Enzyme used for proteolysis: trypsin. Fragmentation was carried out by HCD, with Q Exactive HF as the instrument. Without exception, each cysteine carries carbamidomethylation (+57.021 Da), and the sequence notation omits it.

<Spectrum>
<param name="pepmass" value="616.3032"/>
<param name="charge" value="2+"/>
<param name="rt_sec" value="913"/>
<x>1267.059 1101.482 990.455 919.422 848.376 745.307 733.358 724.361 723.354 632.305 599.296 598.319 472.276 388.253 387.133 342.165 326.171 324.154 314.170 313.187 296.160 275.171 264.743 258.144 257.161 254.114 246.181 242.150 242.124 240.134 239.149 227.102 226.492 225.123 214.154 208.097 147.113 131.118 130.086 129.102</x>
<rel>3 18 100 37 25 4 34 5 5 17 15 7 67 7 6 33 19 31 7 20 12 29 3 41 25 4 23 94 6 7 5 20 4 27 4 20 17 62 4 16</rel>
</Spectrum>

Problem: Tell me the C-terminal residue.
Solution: Lysine [K].

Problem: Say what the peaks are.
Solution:
- y9, 990.455
- b2, 242.150
- y4, 472.276
- y8, 919.422
- y6, 733.358
- b2-NH3, 225.123
- y7, 848.376
- y2, 246.181
- internal PE, 227.102
- b3, 313.187
- internal PEV, 326.171
- y10-NH3, 1101.482
- y1, 147.113
- y5, 632.305
- y1-H2O, 129.102
- b3-NH3, 296.160
- internal CPE, 387.133
- y1-NH3, 130.086
- a2, 214.154

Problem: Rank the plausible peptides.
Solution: {"LQAADTCPEVK": 0.99}